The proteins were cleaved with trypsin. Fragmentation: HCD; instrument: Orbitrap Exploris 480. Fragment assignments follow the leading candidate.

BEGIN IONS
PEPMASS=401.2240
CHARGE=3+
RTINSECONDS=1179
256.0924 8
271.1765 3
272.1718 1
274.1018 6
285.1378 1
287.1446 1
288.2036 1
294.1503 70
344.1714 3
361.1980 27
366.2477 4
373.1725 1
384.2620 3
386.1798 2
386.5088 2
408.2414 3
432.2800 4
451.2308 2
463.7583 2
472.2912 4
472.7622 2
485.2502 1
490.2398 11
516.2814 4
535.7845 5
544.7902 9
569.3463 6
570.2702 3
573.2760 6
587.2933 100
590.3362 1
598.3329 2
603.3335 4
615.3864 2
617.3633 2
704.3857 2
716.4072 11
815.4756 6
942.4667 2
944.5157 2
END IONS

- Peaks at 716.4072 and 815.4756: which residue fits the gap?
  A difference of 99.0684 is observed; it matches valine (V), residue mass 99.0684.

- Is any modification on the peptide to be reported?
  No modification to report.

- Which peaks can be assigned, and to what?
  408.2414 = y7²⁺, 432.2800 = y4, 463.7583 = y8-H2O²⁺, 472.7622 = y8²⁺, 516.2814 = y9²⁺, 535.7845 = y10-H2O²⁺, 544.7902 = y10²⁺, 716.4072 = y6, 815.4756 = y7, 944.5157 = y8

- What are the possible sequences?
  IGSEVFHTLAK [firm, 99%]

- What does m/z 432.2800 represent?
  It is y4 at m/z 432.2800: the last 4 residues (TLAK), charge 1+.

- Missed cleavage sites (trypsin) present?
  Missed sites: 0.

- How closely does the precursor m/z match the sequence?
  The error is -0.1 ppm relative to the theoretical m/z of 401.2240.

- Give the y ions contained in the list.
  y4, y6, y7, y8, y9 and y10.